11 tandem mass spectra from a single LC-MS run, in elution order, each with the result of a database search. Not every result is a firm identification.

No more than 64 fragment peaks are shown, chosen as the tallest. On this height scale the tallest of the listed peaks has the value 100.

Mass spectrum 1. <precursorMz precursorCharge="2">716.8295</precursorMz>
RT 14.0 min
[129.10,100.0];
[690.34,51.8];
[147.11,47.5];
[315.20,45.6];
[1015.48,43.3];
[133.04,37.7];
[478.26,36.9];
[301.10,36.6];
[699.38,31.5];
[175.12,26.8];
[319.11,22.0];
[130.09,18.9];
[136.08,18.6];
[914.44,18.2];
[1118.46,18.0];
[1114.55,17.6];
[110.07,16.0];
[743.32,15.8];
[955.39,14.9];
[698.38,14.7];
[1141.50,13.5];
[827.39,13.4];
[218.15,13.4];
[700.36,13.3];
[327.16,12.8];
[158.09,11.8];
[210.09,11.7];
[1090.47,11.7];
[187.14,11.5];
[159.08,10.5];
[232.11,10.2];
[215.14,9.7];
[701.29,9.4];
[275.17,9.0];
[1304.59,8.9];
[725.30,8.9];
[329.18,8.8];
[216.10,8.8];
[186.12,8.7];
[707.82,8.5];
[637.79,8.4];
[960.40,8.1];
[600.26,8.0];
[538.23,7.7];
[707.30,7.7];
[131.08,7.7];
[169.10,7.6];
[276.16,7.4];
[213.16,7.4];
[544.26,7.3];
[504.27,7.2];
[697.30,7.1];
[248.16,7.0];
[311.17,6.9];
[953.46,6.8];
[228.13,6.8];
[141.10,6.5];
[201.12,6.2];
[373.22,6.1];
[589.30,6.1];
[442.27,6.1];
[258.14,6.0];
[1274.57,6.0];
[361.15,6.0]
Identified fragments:
129.10  y1-18
130.09  y1-17
136.08  imm Y
147.11  y1
248.16  y2
707.82  precursor-18(2+)
1141.50  y10
1304.59  y11
Candidates:
1) KYSYVDENGETK (about even, 60%)
2) KYYDIGESNSEK (less likely, 5%)
The evidence is split between these peptides.

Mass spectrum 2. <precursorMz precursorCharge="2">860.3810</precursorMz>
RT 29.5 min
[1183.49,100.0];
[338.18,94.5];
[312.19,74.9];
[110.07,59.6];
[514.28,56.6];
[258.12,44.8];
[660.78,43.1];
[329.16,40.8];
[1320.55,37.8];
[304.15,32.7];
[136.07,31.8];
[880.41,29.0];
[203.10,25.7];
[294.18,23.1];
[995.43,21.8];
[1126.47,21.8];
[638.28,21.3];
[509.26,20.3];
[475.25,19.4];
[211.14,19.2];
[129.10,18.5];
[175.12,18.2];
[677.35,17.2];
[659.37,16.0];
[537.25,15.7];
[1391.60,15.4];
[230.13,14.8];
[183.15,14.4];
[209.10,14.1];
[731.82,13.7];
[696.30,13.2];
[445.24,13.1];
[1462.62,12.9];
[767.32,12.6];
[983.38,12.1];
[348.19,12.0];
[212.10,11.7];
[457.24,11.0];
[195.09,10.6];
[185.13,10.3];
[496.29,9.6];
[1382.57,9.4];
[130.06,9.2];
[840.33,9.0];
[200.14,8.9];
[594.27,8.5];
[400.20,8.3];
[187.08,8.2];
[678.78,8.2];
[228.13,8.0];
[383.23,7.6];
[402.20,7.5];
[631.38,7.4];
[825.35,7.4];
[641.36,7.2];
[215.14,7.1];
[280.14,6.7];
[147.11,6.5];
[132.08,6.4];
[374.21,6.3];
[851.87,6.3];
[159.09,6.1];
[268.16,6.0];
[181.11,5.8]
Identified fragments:
110.07  imm H
136.07  imm Y
159.09  imm W
175.12  y1
181.11  int AH-28
195.09  int HG
209.10  int AH
230.13  a2
258.12  b2
280.14  int AAH
329.16  b3
338.18  y2
400.20  b4
509.26  a5
537.25  b5
594.27  b6
638.28  y5
660.78  y11(2+)
696.30  y12(2+)
731.82  y13(2+)
767.32  y6
840.33  b8
880.41  y7
995.43  y8
1126.47  y9
1183.49  y10
1320.55  y11
1382.57  b13
1391.60  y12
1462.62  y13
Candidates:
1) AWAAHGMDIEGQDYR (almost certain, 99%)
Mods: none; Molecular formula: C74H106N22O24S; Calculated monoisotopic mass: 1718.7471 Da

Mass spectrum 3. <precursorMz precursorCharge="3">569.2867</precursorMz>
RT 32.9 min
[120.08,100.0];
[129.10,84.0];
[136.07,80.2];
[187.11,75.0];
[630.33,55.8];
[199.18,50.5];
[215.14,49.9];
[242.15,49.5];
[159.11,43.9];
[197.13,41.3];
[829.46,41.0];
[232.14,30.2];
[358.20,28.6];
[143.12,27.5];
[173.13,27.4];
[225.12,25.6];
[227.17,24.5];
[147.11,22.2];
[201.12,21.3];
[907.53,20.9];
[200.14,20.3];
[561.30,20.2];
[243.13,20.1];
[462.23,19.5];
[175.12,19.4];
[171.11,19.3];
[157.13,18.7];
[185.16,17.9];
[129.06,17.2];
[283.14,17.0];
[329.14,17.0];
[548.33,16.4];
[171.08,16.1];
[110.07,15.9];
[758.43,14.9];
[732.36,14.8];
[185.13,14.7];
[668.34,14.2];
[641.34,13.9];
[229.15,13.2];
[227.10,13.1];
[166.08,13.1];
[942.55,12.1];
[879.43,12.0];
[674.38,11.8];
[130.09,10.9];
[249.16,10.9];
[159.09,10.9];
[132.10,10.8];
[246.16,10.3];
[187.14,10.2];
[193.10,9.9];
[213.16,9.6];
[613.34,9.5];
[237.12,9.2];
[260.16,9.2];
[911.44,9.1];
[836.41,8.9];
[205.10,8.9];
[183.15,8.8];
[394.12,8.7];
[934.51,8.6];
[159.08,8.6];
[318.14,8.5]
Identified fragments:
120.08  imm F
136.07  imm Y
175.12  y1
215.14  a2
225.12  b2-18
242.15  int LGA
243.13  b2
394.12  int DDY
630.33  y5
668.34  y11(2+)
732.36  y13(2+)
758.43  y6
829.46  y7
942.55  y8
Candidates:
1) ELGADDYIAKPFNPR (almost certain, 99%)
Mods: none; Molecular formula: C77H116N20O24; Calculated monoisotopic mass: 1704.8471 Da

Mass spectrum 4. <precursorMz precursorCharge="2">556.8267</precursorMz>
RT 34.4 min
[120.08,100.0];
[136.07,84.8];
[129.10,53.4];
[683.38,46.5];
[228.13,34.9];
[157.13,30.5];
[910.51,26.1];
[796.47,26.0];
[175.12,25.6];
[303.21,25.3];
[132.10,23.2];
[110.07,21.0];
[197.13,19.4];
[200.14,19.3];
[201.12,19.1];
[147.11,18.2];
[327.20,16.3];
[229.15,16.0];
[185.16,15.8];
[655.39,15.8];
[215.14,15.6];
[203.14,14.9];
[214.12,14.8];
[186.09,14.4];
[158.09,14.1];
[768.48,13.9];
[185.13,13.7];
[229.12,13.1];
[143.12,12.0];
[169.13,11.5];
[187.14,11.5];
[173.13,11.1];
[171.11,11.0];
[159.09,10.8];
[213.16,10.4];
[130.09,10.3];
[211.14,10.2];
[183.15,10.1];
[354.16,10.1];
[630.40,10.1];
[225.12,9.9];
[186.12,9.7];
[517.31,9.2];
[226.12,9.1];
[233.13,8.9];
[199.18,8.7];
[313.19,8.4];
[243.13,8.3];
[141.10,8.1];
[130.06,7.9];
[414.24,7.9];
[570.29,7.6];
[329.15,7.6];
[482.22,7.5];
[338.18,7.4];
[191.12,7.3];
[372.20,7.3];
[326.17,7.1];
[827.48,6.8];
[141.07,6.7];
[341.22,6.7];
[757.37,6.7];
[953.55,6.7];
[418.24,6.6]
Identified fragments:
132.10  y1
185.13  y2-18
203.14  y2
372.20  b3
570.29  b5
655.39  a6
683.38  b6
796.47  b7
910.51  b8
Candidates:
1) NTRPTIINAL (highly likely, 85%)
Mods: none; Molecular formula: C48H85N15O15; Calculated monoisotopic mass: 1111.6350 Da

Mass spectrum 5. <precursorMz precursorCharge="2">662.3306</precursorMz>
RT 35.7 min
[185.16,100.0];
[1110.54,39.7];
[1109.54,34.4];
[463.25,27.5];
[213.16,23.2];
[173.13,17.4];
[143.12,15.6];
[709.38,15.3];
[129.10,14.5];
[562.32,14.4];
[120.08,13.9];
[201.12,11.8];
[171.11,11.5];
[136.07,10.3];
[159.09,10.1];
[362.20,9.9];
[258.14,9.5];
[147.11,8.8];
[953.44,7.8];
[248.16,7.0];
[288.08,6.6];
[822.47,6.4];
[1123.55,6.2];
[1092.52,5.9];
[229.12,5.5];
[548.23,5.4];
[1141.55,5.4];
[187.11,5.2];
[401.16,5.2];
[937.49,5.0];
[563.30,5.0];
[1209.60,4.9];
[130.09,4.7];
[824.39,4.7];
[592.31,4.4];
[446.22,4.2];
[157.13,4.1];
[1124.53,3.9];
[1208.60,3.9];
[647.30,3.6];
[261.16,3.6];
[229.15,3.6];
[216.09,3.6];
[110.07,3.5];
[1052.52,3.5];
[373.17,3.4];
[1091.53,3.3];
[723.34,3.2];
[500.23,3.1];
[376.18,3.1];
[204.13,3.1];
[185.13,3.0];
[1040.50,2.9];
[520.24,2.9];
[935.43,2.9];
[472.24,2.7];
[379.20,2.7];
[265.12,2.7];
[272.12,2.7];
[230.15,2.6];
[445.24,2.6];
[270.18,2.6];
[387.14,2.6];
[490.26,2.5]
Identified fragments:
129.10  y1-18
130.09  y1-17
147.11  y1
173.13  a2
201.12  b2
230.15  a3
248.16  y2
258.14  b3
379.20  y3
592.31  y6
723.34  y7
824.39  y8
935.43  y9-18
953.44  y9
1123.55  y11
Candidates:
1) SLGIETMGGVMTK (highly likely, 90%)
Mods: none; Molecular formula: C55H98N14O19S2; Calculated monoisotopic mass: 1322.6574 Da

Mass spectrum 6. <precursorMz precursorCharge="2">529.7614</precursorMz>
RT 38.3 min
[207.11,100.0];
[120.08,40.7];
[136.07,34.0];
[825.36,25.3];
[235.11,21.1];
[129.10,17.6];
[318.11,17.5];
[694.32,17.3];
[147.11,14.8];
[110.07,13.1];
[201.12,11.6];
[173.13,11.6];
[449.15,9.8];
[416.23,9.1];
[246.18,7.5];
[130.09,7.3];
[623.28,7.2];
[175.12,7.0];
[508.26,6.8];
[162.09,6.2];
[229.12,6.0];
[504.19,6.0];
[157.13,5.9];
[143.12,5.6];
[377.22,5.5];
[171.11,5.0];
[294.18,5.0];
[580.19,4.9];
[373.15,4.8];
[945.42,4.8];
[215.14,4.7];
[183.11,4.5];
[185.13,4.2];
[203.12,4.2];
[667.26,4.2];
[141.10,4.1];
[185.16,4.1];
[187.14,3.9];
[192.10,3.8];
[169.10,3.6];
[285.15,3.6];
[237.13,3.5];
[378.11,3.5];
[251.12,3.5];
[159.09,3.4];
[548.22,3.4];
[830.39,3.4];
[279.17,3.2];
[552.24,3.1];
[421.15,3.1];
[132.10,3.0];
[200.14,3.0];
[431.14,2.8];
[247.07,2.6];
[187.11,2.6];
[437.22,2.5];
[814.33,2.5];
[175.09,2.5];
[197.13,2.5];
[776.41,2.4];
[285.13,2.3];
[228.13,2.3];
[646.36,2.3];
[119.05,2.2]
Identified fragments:
110.07  imm H
120.08  imm F
132.10  y1
201.12  a2
229.12  b2
279.17  y2
416.23  y3
830.39  y7
945.42  y8
Candidates:
1) IDDAEVHFL (more likely than not, 65%)

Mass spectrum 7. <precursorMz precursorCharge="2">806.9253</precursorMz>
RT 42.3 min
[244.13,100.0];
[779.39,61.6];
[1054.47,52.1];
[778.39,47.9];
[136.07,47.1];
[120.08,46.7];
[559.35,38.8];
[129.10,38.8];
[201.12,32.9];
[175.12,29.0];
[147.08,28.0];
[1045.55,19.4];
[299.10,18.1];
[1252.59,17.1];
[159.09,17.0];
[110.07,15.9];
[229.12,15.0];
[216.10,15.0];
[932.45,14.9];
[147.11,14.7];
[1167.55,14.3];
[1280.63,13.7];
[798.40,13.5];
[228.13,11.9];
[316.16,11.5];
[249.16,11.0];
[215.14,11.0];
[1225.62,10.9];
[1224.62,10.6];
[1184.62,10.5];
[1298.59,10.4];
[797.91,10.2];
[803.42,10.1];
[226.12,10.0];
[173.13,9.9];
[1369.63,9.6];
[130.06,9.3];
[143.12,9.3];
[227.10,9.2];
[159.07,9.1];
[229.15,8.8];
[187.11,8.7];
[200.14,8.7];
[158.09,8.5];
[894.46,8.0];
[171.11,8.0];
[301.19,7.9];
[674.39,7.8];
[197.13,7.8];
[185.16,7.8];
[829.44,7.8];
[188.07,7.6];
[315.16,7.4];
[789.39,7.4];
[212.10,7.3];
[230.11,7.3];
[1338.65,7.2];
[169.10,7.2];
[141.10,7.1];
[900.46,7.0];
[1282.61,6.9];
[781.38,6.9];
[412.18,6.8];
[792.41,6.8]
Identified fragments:
158.09  y1-17
175.12  y1
299.10  b3
316.16  y3-17
412.18  b4
559.35  y5
674.39  y6
797.91  precursor-18(2+)
798.40  precursor-17(2+)
803.42  y7
932.45  y8
1045.55  y9
1054.47  b9
1167.55  b10
1184.62  y10-17
1280.63  b11
Candidates:
1) SN[Ammonia-loss]NIRIEEDLLGTR (less likely, 20%)
2) SNN[Ammonia-loss]IRIEEDLLGTR (less likely, 20%)
The fragments leave the site open.

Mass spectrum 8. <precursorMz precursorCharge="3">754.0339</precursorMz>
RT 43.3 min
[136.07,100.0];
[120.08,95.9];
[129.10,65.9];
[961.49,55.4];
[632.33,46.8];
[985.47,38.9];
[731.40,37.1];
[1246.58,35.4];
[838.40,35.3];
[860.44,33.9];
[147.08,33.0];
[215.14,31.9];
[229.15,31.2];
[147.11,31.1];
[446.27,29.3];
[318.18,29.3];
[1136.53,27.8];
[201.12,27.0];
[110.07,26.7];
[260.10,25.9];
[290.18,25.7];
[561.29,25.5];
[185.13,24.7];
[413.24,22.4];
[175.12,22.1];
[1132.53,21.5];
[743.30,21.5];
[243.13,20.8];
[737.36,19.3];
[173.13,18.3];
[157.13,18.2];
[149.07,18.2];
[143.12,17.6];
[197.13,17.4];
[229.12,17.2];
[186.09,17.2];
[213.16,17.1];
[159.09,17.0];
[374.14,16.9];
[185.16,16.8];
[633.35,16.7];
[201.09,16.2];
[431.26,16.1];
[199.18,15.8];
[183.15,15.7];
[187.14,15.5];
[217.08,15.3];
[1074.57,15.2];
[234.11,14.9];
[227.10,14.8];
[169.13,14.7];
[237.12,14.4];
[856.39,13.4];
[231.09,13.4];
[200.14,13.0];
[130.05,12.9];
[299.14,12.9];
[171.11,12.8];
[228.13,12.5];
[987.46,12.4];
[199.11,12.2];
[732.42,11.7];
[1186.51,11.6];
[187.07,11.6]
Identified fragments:
110.07  imm H
120.08  imm F
175.12  y1
446.27  y4
561.29  y5
632.33  y6
731.40  y7
743.30  b7
856.39  b8
860.44  y8
961.49  y9
1074.57  y10
1186.51  b11
Candidates:
1) FAHSN[Deamidated]GQLNDTLTEVADGTLR (highly likely, 90%)
Mods: deamidation on N5; Molecular formula: C95H150N28O36; Calculated monoisotopic mass: 2259.0768 Da

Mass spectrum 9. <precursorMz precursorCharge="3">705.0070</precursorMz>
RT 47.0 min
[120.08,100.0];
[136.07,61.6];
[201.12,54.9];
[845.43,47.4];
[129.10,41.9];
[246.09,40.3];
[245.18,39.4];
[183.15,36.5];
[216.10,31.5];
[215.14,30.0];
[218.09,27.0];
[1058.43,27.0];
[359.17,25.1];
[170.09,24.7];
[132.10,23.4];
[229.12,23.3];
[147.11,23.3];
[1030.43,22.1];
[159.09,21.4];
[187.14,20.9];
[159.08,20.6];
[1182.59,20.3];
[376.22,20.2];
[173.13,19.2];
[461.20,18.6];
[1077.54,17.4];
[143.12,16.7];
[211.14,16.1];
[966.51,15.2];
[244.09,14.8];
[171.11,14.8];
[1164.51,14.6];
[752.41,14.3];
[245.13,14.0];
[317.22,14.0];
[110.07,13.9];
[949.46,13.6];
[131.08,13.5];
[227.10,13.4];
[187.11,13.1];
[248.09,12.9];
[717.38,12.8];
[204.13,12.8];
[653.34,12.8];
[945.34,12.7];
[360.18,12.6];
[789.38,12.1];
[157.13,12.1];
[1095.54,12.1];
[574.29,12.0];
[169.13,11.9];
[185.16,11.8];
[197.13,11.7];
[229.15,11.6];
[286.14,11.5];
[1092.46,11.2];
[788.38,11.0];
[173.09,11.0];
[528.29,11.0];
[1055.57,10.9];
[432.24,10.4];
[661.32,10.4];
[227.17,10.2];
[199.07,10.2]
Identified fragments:
120.08  imm F
129.10  y1-18
147.11  y1
187.11  y2-17
199.07  b2-17
204.13  y2
216.10  b2
286.14  int DGL
317.22  y3
432.24  y4
528.29  y11(2+)
717.38  y7
845.43  y9
945.34  b9
949.46  y19(2+)
1030.43  a10
1055.57  y11
1058.43  b10
Candidates:
1) SQTAFSEDGLPIGAGLDDLGK with a sodium ion in place of a proton (+21.982 Da) (unlocalised) (about even, 40%)

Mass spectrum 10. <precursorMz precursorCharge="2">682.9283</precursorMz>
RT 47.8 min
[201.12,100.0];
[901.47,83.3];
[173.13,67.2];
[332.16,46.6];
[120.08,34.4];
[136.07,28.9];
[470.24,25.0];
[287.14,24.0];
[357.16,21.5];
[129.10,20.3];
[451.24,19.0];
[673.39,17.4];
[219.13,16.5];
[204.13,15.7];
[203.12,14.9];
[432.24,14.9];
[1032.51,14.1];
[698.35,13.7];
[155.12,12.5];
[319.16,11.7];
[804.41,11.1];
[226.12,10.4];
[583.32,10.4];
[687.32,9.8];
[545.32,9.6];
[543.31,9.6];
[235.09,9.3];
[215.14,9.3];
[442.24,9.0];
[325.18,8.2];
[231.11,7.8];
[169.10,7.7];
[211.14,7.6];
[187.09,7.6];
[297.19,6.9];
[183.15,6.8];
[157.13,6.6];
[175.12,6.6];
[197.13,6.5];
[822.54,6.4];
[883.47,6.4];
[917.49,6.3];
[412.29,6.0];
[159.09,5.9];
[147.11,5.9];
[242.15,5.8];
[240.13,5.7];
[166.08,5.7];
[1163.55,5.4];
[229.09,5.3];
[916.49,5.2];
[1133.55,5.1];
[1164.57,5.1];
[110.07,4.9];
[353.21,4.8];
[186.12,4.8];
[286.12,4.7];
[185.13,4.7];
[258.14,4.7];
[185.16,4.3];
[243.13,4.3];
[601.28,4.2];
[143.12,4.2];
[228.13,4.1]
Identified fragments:
143.12  a2
201.12  y2-18
219.13  y2
412.29  b4
543.31  y6
822.54  b8
Candidates:
1) IGKLPISIPAGVTV (about even, 40%)

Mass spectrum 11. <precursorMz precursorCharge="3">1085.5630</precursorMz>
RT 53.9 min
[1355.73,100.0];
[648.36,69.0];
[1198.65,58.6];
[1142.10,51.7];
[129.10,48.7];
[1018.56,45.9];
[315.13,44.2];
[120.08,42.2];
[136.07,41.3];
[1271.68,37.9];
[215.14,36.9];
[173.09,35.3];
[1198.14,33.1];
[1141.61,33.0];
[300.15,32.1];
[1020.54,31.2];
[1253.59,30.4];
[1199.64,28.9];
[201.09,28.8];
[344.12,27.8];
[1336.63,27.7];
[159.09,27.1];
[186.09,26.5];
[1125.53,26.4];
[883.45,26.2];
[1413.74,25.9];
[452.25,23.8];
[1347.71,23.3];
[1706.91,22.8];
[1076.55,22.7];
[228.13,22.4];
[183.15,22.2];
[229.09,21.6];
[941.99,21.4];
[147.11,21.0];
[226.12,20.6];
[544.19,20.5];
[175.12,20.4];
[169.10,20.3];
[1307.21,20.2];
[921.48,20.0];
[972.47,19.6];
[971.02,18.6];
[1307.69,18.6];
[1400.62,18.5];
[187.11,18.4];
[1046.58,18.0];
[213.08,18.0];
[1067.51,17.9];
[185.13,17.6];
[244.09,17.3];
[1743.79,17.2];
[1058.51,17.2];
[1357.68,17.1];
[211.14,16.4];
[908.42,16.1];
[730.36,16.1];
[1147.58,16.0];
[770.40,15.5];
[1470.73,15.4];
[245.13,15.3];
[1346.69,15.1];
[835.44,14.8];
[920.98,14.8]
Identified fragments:
120.08  imm F
129.10  y1-18
147.11  y1
173.09  a2
201.09  b2
315.13  b3
344.12  int NND
452.25  y4
544.19  b5
648.36  y6
1046.58  y10
1141.61  y21(2+)
1142.10  y21(2+) isotope
1198.14  y22(2+)
1198.65  y22(2+) isotope
1271.68  y23(2+)
1355.73  y25(2+)
Candidates:
1) AENNDPAFINEVVRPINAQDGDLLPVSAFK isolated at M+1 (more likely than not, 80%)
2) AENNDPAFINEVVRPIN[Deamidated]AQDGDLLPVSAFK (less likely, 5%)
A deamidated peptide is hard to tell from a heavier isotope of the unmodified one.

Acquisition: The study tests how 312 therapeutic compounds affect the metaproteomes of six ex vivo cultured human gut microbiota, looking at functional redundancy and antimicrobial resistance proteins. This deposit holds two label-free runs from the drug-screen plates. The digestion used trypsin. MS/MS on Orbitrap Exploris 480, fragmentation by HCD.